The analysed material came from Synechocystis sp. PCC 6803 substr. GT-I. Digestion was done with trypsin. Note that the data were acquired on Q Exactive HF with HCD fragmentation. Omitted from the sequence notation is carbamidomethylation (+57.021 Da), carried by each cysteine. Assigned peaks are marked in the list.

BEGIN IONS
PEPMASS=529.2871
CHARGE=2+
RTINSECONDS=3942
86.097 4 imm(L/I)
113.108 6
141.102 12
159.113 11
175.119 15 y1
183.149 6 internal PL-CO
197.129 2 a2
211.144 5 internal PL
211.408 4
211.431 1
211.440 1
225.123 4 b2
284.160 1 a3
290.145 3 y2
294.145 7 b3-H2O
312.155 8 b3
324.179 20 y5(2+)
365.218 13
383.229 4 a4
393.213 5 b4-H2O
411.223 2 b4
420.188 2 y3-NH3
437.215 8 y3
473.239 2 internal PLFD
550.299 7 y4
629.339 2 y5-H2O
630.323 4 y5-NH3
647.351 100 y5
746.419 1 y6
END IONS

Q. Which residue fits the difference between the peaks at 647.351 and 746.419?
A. A residue mass of 99.068, that of valine (V), matches the observed gap of 99.068.

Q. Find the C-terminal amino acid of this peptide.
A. R, arginine.

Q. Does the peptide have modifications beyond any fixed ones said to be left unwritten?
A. Yes. On the peptide: cyclisation to pyroglutamate on the N-terminus.

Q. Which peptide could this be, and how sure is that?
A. [Gln->pyro-Glu]-QLSVPLFDR
Probability: 99%
Alternative assignments: none